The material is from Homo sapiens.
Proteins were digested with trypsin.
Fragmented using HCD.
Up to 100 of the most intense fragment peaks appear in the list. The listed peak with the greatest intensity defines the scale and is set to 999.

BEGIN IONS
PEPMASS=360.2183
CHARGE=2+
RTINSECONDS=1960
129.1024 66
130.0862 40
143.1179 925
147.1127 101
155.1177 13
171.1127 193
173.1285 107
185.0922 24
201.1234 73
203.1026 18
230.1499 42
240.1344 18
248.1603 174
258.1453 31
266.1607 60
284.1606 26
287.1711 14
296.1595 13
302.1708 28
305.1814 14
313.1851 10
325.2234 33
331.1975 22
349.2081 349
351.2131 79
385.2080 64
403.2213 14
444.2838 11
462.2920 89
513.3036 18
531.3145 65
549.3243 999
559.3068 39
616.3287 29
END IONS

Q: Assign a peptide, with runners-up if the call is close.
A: GLSITTK (0.99)

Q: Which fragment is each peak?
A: 147.1127 = y1 +K; 248.1603 = y2 +T; 349.2081 = y3 +T; 462.2920 = y4 +I; 549.3243 = y5 +S; 171.1127 = b2 +GL; 258.1453 = b3 +S; 129.1024 = y1-H2O; 130.0862 = y1-NH3; 331.1975 = y3-H2O; 444.2838 = y4-H2O; 531.3145 = y5-H2O; 266.1607 = y5-H2O++; 240.1344 = b3-H2O; 143.1179 = a2; 230.1499 = a3; 351.2131 = precursor-H2O++; 173.1285 = int. LS-CO; 185.0922 = int. TT-H2O; 201.1234 = int. LS; 203.1026 = int. TT; 284.1606 = int. SIT-H2O; 302.1708 = int. SIT; 403.2213 = int. SITT